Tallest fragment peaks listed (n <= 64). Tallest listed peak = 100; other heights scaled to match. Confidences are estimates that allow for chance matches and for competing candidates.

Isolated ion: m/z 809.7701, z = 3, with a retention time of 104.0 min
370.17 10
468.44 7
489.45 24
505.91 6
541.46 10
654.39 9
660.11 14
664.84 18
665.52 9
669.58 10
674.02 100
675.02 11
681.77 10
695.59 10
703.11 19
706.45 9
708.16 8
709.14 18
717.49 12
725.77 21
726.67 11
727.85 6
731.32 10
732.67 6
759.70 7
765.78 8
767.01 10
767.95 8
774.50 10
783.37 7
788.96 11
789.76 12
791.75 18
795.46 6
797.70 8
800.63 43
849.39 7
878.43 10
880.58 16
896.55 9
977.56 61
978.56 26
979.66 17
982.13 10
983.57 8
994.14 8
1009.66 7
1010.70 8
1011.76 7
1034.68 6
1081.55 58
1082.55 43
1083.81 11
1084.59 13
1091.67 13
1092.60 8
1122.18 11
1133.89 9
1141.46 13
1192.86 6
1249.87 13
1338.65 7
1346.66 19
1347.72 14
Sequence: [Carbamidomethyl]-KPEELKDLAPGTNPPFLVYNK (0.35) or K[Carbamidomethyl]PEELKDLAPGTNPPFLVYNK (0.10) or KPE[Carbamidomethyl]ELKDLAPGTNPPFLVYNK (0.10) or KPEE[Carbamidomethyl]LKDLAPGTNPPFLVYNK (0.10) or none of these (0.35)
These differ only in where the modification sits.
Precursor neutral mass: 2426.288 Da
Explained peaks, taking the likeliest candidate: 489.45 (y8++) | 505.91 (b8++) | 541.46 (b9++ or b4+) | 654.39 (b5+) | 660.11 (b12-H2O++) | 674.02 (y12++) | 774.50 (b14++) | 783.37 (y6+) | 880.58 (y7+) | 896.55 (b16++) | 977.56 (y8+) | 978.56 (y8+ 13C) | 1010.70 (b8+) | 1081.55 (b9+) | 1082.55 (b9+ 13C) | 1091.67 (y9+) | 1092.60 (y9+ 13C) | 1141.46 (b20++) | 1192.86 (y10+) | 1249.87 (y11+) | 1346.66 (y12+) | 1347.72 (y12+ 13C)

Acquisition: Sample source (organism): Canis lupus familiaris. The study asks how the exocyst subunit Exoc5, needed for ciliogenesis, affects the number and protein content of extracellular vesicles released by kidney tubule (MDCK) cells. Vesicles from control, Exoc5 knockdown and EXOC5 overexpressing MDCK cells, each in triplicate, were analysed by shotgun proteomics. Sample conditions: strain: MDCK; material: extracellular vesicles from conditioned medium; medium: MEM with 5% exosome-depleted FBS; extract: ultracentrifugation pellet, tryptic digest. The digesting enzyme was trypsin. The experiment used LTQ Orbitrap Elite as its mass spectrometer. The fragment scans are low resolution (about ±0.5 m/z).